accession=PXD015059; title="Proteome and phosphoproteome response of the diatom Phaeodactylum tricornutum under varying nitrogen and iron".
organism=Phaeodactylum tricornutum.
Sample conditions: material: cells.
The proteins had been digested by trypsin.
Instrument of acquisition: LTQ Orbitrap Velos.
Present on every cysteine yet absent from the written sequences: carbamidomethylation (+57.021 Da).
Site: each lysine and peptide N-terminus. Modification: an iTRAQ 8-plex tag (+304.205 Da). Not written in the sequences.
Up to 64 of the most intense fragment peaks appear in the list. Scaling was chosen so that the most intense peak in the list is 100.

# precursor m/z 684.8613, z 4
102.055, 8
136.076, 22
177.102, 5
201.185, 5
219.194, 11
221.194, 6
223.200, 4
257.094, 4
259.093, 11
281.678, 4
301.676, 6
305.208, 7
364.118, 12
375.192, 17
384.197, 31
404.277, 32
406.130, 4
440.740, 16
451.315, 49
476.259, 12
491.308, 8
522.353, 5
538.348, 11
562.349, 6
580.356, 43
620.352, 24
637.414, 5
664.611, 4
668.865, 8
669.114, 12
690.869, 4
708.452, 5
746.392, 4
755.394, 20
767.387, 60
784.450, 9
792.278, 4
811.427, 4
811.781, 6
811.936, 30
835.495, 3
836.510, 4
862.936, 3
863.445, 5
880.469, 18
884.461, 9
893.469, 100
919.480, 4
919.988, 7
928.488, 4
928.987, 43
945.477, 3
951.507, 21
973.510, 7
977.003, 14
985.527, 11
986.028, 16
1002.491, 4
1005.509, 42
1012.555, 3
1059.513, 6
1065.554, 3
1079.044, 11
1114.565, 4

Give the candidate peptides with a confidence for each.
VSEM[+15.9949]LAYLERPDLDGFEK - 99%

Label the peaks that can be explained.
[(102.055, "E immonium"), (136.076, "Y immonium"), (281.678, "y2-H2O++"), (364.118, "int(SEM[+15.9949])"), (404.277, "b1"), (451.315, "y1"), (491.308, "b2"), (562.349, "y2-H2O"), (580.356, "y2"), (620.352, "b3"), (668.865, "prec-CH4SO++++"), (669.114, "prec-CH4SO++++ isotope"), (690.869, "y9++"), (746.392, "y10-H2O++"), (755.394, "y10++"), (767.387, "b4"), (784.450, "y4"), (811.936, "y11++"), (862.936, "b12++"), (863.445, "b12++ isotope"), (880.469, "b5"), (884.461, "y12-H2O++"), (893.469, "y12++"), (919.480, "b13++"), (919.988, "y13-H2O++"), (928.987, "y13++"), (951.507, "b6"), (977.003, "b14++"), (985.527, "y14++"), (986.028, "y14++ isotope"), (1005.509, "b15++"), (1012.555, "y6"), (1079.044, "b16++"), (1114.565, "b7")]

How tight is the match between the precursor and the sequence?
Calculated m/z: 684.8648; error: -5.1 ppm.

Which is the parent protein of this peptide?
phosphoenolpyruvate carboxylase (ptpepc1, F1SXA1), residues 236 to 253.

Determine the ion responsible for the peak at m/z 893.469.
m/z 893.469 is y12++: the last 12 residues (YLERPDLDGFEK), charge 2+.

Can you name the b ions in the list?
b1, b2, b3, b4, b5, b6, b7, b12, b13, b14, b15 and b16.